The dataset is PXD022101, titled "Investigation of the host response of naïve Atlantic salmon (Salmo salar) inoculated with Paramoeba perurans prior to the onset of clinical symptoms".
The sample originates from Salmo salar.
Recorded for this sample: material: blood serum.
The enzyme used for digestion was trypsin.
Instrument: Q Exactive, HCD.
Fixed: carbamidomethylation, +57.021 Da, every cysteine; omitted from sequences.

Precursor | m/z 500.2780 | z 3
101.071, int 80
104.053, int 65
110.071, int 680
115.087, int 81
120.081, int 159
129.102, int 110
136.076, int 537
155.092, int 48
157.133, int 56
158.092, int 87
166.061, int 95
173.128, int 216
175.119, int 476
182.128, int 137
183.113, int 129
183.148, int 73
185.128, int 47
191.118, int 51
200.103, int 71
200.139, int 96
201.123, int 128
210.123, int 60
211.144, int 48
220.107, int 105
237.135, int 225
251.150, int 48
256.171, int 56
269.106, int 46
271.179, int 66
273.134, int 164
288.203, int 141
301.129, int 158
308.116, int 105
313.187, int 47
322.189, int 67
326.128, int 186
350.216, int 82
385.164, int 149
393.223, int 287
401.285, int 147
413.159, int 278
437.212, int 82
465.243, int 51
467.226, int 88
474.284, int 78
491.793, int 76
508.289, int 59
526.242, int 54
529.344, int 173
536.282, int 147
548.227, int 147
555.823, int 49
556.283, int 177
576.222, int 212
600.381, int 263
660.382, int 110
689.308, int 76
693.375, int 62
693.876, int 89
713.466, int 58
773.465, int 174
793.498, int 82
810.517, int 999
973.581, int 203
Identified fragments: 175.12 (y1 +R), 288.20 (y2 +I), 401.29 (y3 +L), 529.34 (y4 +Q), 600.38 (y5 +A), 713.47 (y6 +L), 810.52 (y7 +P), 973.58 (y8 +Y), 555.82 (y9(2+) +H), 693.38 (y12(2+) +SGM), 201.12 (b2 +IS), 526.24 (b5 +GMH), 689.31 (b6 +Y), 158.09 (y1-NH3), 271.18 (y2-NH3), 793.50 (y7-NH3), 183.11 (b2-H2O), 173.13 (a2), 157.13 (internal-LA-CO), 183.15 (internal-PL-CO), 185.13 (internal-LA), 200.10 (internal-AQ), 211.14 (internal-PL), 269.11 (internal-MH), 273.13 (internal-HY-CO), 301.13 (internal-HY), 313.19 (internal-LAQ), 326.13 (internal-GMH), 413.16 (internal-SGMH), 101.07 (imm Q), 104.05 (imm M), 110.07 (imm H), 136.08 (imm Y), 693.88 (y12(2+) 13C)
Top hit: ISGMHYPLAQLIR, probability 0.99
Mods: none | Calculated mass: 1497.8126 Da | Mass error: -0.3 ppm | Share of listed intensity explained: 64% | Backbone bonds with an ion: 11 of 12 | Specificity: one end was not made by the enzyme | Order not fixed by the main ion series: G3-M4